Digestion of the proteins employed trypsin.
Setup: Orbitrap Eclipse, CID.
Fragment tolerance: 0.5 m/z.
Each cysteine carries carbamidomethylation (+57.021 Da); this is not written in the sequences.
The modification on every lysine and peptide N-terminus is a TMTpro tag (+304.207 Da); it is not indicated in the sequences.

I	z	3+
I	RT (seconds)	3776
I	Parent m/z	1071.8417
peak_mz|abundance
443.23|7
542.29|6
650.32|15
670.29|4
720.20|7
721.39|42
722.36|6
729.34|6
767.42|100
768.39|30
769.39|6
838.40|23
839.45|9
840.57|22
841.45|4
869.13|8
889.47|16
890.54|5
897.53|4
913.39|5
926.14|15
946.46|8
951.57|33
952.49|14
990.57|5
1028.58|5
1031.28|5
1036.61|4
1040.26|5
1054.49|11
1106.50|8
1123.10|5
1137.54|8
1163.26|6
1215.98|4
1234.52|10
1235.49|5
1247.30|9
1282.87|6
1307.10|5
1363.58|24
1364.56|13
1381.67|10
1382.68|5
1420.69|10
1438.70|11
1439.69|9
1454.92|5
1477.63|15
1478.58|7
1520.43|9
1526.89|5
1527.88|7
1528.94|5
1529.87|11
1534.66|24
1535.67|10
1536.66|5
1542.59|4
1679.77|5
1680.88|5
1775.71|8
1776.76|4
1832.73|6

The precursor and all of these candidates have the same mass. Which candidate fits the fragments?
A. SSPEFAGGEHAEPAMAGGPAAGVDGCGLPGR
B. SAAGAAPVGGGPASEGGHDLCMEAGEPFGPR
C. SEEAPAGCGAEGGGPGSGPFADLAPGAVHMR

Option: C; peptide: SEEAPAGCGAEGGGPGSGPFADLAPGAVHMR. Per candidate, the matched b and y ions number 2 for A, 4 for B and 34 for C.

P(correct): 99%
Peak assignments:
- 443.23: y3
- 542.29: y4
- 670.29: y6
- 767.42: y7
- 838.40: y8
- 951.57: y9
- 1137.54: y11
- 1381.67: y13
- 1438.70: y14
- 1679.77: y17
- 840.57: y17++
- 869.13: y18++
- 897.53: y19++
- 926.14: y20++
- 990.57: y21++
- 1054.49: y23++
- 1163.26: y25++
- 1247.30: y27++
- 1282.87: y28++
- 650.32: b3
- 721.39: b4
- 889.47: b6
- 946.46: b7
- 1106.50: b8
- 1234.52: b10
- 1363.58: b11
- 1477.63: b13
- 1534.66: b14
- 1775.71: b17
- 1832.73: b18
- 1454.92: b29++
- 1520.43: b30++
- 1123.10: b22-H2O++
- 1420.69: b12 or y14-H2O
- 722.36: b4 isotope
- 768.39: y7 isotope
- 839.45: y8 isotope
- 890.54: b6 isotope
- 952.49: y9 isotope
- 1235.49: b10 isotope
- 1364.56: b11 isotope
- 1382.68: y13 isotope
- 1439.69: y14 isotope
- 1478.58: b13 isotope
- 1535.67: b14 isotope
- 1680.88: y17 isotope
- 1776.76: b17 isotope